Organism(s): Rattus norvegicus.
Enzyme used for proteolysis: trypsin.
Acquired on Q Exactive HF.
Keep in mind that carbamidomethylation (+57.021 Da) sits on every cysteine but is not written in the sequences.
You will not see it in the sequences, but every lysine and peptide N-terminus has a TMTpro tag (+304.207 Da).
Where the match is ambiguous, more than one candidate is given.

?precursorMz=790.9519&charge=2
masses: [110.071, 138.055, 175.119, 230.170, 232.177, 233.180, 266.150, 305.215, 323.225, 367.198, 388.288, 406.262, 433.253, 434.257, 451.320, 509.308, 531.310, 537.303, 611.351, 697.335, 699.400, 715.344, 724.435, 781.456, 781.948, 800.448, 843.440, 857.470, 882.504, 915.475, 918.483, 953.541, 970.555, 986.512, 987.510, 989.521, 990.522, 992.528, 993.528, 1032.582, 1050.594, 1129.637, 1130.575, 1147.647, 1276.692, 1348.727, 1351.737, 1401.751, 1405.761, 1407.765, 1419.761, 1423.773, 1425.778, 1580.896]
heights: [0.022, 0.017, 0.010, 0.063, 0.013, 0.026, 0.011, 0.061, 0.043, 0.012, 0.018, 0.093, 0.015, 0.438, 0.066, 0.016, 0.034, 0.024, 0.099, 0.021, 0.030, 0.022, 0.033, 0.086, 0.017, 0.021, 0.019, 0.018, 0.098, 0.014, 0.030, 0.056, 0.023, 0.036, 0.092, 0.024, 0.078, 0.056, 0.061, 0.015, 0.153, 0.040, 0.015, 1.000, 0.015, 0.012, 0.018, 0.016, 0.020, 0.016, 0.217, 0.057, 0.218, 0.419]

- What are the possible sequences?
  EPPATGLCK (confidence 0.99)

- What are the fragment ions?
  1147.647: y8, 434.257: b1, 1580.896: parent, 1050.594: y7, 611.351: y2, 882.504: y5, 406.262: a1, 781.456: y4, 451.320: y1, 305.215: whole tag, 953.541: y6, 1129.637: y8-H2O, 531.310: b2, 724.435: y3, 699.400: b4, 537.303: internal PPATGL, 970.555: b7, 800.448: b5, 857.470: b6, 781.948: parent-H2O++, 1130.575: b8, 1032.582: y7-H2O, 367.198: internal PPAT, 266.150: internal PPA

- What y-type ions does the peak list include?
  y1, y2, y3, y4, y5, y6, y7 and y8.

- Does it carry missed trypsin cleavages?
  Zero missed sites.